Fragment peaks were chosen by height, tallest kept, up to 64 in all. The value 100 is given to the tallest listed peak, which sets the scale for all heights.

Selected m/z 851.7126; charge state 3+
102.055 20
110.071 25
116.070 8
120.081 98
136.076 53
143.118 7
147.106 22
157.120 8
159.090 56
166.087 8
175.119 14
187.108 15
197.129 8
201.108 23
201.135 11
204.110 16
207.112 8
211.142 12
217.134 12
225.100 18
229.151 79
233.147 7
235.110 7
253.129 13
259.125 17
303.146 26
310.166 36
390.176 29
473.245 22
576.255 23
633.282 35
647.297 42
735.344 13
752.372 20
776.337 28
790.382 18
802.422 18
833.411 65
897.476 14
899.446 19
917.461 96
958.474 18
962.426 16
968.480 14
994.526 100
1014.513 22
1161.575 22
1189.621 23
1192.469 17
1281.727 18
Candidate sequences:
* YPIVSIEDPFAEDDWEAWSHF - 99%
Mods: none
Chemical formula: C121H157N25O37
Precursor error: -0.5 ppm
Bonds covered: 11 of 20
Observed mass: 2552.116 Da
Order taken from the database: Y1-D8, A11-E12
Assigned peaks:
102.055 20 immonium E
110.071 25 immonium H
116.070 8 ?
120.081 98 immonium F
136.076 53 immonium Y
143.118 7 ?
147.106 22 ?
157.120 8 ?
159.090 56 immonium W
166.087 8 y(1)
175.119 14 ?
187.108 15 internal VS
197.129 8 ?
201.108 23 ?
201.135 11 ?
204.110 16 ?
207.112 8 ?
211.142 12 internal PI
217.134 12 ?
225.100 18 internal SH
229.151 79 ?
233.147 7 ?
235.110 7 ?
253.129 13 ?
259.125 17 ?
303.146 26 y(2)
310.166 36 ?
390.176 29 y(3)
473.245 22 ?
576.255 23 y(4)
633.282 35 ?
647.297 42 y(5)
735.344 13 ?
752.372 20 ?
776.337 28 y(6)
790.382 18 ?
802.422 18 ?
833.411 65 ?
897.476 14 ?
899.446 19 b(8)-H2O
917.461 96 b(8)
958.474 18 ?
962.426 16 y(7)
968.480 14 ?
994.526 100 ?
1014.513 22 b(9)
1161.575 22 b(10)
1189.621 23 ?
1192.469 17 y(9)
1281.727 18 ?

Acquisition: Digestion was done with trypsin.